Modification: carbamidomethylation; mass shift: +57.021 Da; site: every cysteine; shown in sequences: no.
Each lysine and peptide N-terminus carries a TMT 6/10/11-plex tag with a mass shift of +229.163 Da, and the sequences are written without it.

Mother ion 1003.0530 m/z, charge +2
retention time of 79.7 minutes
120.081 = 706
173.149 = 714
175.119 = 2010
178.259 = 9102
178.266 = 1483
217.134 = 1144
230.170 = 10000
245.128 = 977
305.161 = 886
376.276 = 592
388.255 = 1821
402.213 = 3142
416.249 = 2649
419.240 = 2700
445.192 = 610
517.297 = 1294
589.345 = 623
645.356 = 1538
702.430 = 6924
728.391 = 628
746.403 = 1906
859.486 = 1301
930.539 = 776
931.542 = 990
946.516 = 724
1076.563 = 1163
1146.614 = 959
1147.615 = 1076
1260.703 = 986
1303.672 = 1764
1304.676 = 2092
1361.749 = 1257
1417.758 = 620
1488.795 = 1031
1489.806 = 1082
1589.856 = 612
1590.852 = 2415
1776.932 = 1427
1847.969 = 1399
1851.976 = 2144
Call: WTQTLSELDLAVPFR
Confidence: 99%
Modified residues: only the fixed ones | Elemental formula: C90[13C]4H146N21[15N]O26 | Intensity explained: 68% | Cleavages seen: 11 of 14 | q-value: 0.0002 | Neutral mass: 2004.091 Da
Explained peaks:
* 120.081 = immonium F
* 175.119 = y1+
* 217.134 = internal-PF-CO
* 230.170 = whole tag
* 245.128 = internal-PF
* 305.161 = y2-NH3+
* 388.255 = a1+
* 402.213 = y3-NH3+
* 416.249 = b1+
* 419.240 = y3+
* 445.192 = internal-SELD
* 517.297 = b2+
* 589.345 = y5+
* 645.356 = b3+
* 702.430 = y6+
* 728.391 = b4-H2O+
* 746.403 = b4+
* 859.486 = b5+
* 930.539 = y8+
* 946.516 = b6+
* 1146.614 = y10+
* 1147.615 = y10+ isotope
* 1303.672 = b9+
* 1304.676 = b9+ isotope
* 1488.795 = y13+
* 1489.806 = y13+ isotope
* 1589.856 = y14+

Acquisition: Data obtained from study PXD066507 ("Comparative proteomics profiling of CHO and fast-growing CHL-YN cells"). This one is from Cricetulus griseus. The study compares the proteomes of antibody-producing Chinese hamster lung (CHL-YN) cells, antibody-producing CHO-K1 cells and Chinese hamster lung tissue. The aim is to find which features of the fast-growing CHL-YN host come from the tissue and which are unique to the cell line. Biological triplicates of each group were TMT10plex-labelled, pooled and fractionated into 24 fractions, so each run holds all groups. Conditions of this sample: tmt channels: CHO-K1-IgG cells, CHL-YN-IgG cells, lung tissue (triplicates); fraction: 12. Proteolysis: trypsin. Fragmentation by HCD; spectra measured on Orbitrap Fusion Lumos.